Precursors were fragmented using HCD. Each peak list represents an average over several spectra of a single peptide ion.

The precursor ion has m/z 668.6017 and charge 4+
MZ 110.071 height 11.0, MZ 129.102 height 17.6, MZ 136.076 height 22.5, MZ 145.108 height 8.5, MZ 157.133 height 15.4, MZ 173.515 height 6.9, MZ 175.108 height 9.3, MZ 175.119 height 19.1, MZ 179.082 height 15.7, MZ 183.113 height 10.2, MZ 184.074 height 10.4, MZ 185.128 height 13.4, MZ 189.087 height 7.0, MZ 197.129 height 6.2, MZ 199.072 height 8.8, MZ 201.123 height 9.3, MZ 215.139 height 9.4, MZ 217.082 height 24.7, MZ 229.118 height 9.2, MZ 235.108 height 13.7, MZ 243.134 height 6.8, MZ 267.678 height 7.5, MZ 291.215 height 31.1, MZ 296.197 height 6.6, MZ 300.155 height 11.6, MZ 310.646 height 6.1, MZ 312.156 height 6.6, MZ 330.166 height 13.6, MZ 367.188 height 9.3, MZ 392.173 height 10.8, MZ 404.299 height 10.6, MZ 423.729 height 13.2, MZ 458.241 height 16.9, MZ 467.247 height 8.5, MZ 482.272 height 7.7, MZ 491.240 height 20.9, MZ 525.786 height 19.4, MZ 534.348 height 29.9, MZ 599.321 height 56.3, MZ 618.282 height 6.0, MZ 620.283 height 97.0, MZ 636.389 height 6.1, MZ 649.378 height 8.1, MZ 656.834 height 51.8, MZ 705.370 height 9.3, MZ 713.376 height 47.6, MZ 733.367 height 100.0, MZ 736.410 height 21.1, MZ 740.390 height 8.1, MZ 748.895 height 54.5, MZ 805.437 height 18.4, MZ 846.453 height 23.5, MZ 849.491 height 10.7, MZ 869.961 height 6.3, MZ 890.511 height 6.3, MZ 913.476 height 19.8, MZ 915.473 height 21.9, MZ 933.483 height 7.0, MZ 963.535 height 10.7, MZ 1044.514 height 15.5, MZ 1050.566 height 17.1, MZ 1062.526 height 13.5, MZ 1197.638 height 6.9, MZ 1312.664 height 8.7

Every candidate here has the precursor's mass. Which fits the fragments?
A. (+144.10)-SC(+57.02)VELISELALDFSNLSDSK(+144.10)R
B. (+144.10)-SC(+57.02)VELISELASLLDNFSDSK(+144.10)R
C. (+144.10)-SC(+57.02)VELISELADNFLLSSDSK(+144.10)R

A = (+144.10)-SC(+57.02)VELISELALDFSNLSDSK(+144.10)R. The matched b and y ions number 26 for A, 17 for B and 17 for C.

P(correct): 0.99
Assignments: 175.119 (y1); 534.348 (y3); 267.678 (y3(2+)); 649.378 (y4); 736.410 (y5); 849.491 (y6); 963.535 (y7); 482.272 (y7(2+)); 1050.566 (y8); 525.786 (y8(2+)); 1197.638 (y9); 599.321 (y9(2+)); 1312.664 (y10); 656.834 (y10(2+)); 713.376 (y11(2+)); 748.895 (y12(2+)); 805.437 (y13(2+)); 869.961 (y14(2+)); 913.476 (y15(2+)); 392.173 (b2); 491.240 (b3); 620.283 (b4); 733.367 (b5); 846.453 (b6); 933.483 (b7); 1062.526 (b8); 915.473 (b7-H2O); 1044.514 (b8-H2O); 705.370 (a5); 157.133 (LA-CO internal); 183.113 (IS-H2O internal); 185.128 (LA internal); 189.087 (SE-CO internal); 199.072 (SE-H2O internal); 201.123 (IS internal); 215.139 (EL-CO internal); 217.082 (SE internal); 229.118 (VE internal); 235.108 (FS internal); 243.134 (EL internal); 300.155 (ALD internal); 312.156 (ISE-H2O internal); 330.166 (ISE internal); 145.108 (tag ion)